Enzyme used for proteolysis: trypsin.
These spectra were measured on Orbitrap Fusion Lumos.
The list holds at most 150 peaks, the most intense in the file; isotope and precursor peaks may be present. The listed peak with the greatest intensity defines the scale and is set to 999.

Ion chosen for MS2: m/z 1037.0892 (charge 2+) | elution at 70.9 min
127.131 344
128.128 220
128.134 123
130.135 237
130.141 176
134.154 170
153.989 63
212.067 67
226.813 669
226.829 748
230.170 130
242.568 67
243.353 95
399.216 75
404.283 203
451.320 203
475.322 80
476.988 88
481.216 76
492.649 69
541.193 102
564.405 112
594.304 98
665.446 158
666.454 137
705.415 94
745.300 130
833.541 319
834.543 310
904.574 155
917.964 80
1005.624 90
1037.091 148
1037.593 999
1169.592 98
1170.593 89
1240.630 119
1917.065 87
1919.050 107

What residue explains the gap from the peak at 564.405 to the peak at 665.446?
The residue mass of threonine (T) is 101.048, which matches the gap of 101.041.

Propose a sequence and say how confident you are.
[TMTpro]-VATEFSETAPATLK[TMTpro], probability 99%

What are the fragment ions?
[(451.320, "y1"), (564.405, "y2"), (665.446, "y3"), (833.541, "y5"), (904.574, "y6"), (1005.624, "y7"), (404.283, "b1"), (475.322, "b2"), (705.415, "b4"), (1169.592, "b8"), (1240.630, "b9"), (1037.091, "prec^2"), (127.131, "reporter ion"), (128.128, "reporter ion"), (128.134, "reporter ion"), (130.135, "reporter ion"), (130.141, "reporter ion"), (134.154, "reporter ion"), (666.454, "y3 isotope"), (834.543, "y5 isotope"), (1170.593, "b8 isotope")]

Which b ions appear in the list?
b1, b2, b4, b8 and b9.